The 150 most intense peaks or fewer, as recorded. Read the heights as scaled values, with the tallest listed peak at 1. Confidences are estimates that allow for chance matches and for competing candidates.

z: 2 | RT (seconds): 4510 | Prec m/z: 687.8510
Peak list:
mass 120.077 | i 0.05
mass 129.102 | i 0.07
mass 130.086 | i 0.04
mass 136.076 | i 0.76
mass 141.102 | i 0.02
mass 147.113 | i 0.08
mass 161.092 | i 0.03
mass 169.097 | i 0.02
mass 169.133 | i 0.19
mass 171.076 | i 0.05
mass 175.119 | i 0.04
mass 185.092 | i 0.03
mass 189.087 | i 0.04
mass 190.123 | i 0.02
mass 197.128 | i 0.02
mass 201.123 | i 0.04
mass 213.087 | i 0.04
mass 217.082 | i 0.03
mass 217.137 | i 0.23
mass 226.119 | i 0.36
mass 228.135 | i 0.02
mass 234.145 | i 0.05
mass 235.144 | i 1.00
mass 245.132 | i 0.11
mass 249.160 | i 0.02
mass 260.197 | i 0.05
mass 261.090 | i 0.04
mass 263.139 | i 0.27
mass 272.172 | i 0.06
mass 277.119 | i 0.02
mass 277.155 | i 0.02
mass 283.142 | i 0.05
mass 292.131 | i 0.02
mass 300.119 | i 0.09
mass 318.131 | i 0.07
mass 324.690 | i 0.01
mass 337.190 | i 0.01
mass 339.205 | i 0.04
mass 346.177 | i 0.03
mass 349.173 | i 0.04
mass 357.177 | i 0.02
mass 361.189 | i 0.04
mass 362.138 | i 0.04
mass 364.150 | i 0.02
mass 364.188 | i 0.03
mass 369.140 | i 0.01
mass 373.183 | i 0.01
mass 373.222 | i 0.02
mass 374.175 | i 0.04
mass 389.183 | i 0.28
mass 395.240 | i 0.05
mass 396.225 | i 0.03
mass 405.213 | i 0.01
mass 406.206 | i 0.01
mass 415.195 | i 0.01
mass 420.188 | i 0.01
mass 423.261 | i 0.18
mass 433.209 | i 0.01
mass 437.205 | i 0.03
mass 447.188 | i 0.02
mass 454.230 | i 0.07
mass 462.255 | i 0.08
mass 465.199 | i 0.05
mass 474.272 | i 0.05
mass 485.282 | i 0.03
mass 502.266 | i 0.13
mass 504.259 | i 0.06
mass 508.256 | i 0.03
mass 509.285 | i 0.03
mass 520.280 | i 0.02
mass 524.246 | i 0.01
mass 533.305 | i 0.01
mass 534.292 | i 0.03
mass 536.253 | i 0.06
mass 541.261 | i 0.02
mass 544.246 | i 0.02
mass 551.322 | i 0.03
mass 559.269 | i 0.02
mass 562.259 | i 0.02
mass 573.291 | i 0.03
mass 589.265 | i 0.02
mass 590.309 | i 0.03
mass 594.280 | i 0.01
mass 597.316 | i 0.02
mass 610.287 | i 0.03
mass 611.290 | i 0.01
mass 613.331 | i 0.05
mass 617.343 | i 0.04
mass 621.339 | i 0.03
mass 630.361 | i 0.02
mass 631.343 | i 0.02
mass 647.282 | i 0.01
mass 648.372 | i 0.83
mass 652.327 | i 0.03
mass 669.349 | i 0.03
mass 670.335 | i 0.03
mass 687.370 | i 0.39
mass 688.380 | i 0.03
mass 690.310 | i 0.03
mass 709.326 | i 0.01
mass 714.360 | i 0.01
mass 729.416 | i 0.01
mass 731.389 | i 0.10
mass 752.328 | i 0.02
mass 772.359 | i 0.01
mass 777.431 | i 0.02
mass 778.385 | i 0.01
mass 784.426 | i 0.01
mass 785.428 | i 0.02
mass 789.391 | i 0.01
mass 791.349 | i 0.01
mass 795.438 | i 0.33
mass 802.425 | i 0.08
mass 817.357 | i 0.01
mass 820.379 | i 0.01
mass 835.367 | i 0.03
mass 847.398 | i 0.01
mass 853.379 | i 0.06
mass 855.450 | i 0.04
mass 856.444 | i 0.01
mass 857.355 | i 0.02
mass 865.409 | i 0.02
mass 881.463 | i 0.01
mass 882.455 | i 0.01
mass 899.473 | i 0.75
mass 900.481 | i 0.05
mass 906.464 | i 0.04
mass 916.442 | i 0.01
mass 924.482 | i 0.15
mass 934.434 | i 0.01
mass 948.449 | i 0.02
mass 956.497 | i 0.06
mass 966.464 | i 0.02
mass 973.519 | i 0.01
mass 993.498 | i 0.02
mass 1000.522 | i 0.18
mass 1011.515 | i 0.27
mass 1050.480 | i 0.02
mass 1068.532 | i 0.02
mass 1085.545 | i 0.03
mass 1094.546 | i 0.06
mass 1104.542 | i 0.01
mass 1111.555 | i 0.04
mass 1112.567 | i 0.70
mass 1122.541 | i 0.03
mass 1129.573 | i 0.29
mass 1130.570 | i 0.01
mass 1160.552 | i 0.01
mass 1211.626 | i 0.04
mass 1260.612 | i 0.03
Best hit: YVTSEFPQYLK [99%]
PTMs: none | Calculated monoisotopic mass: 1373.6867 Da | Mass error: +0.5 ppm | Matched intensity: 59% | Backbone bonds with an ion: 10 of 10 | Observed mass: 1373.687 Da | Residues the ladder does not order: none
Explained peaks: a2 235.14 | y5 648.37 | Y immonium 136.08 | y9 1112.57 | int. PQ 226.12 | y6 795.44 | int. PQY 389.18 | y8 1011.52 | b2 263.14 | y3 423.26 | y7 924.48 | int. PQYL 502.27 | b2-H2O 245.13 | int. TSE-H2O 300.12 | y1 147.11 | y7-NH3++ 454.23 | int. TSE 318.13 | y1-H2O 129.10 | int. FPQY 536.25 | y9-H2O 1094.55 | y2 260.20 | int. TS-H2O 171.08 | int. TSEF 465.20 | int. TS 189.09 | int. VT 201.12 | y10 1211.63 | y7-H2O 906.46 | y1-NH3 130.09 | int. TS-CO 161.09 | b3 364.19 | y4 551.32 | y4-NH3 534.29 | b3-H2O 346.18 | int. SE 217.08 | y5-NH3 631.34 | y8-H2O 993.50 | y10-H2O++ 597.32 | int. YL-CO 249.16 | int. EF 277.12 | int. QY 292.13 | int. YL 277.16 | int. SEF 364.15 | y5++ 324.69 | b4-H2O 433.21 | y4-H2O 533.31 | b8-H2O 934.43 | b6-H2O 709.33 | int. QYL 405.21
Another precursor seems to contribute: LMETPANLMTPR (2+), giving y1 175.12 | y2 272.17 | y3 373.22 | b3 374.18 | y4 504.26 | y5 617.34 | y6 731.39 | y7 802.43 | y8 899.47 | y9 1000.52 | y10 1129.57 | y11 1260.61

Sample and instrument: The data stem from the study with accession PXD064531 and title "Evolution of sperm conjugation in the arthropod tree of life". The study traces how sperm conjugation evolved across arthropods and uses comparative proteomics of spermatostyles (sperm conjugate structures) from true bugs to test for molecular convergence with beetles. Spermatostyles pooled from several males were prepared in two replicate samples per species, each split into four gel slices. Experimental condition: organism: Cuerna striata; material: spermatostyles (pooled from several males); extract: SDS-PAGE gel slice, in-gel tryptic digest; fraction: gel slice 2. Digestion of the proteins employed trypsin. Acquired on Orbitrap Fusion Lumos.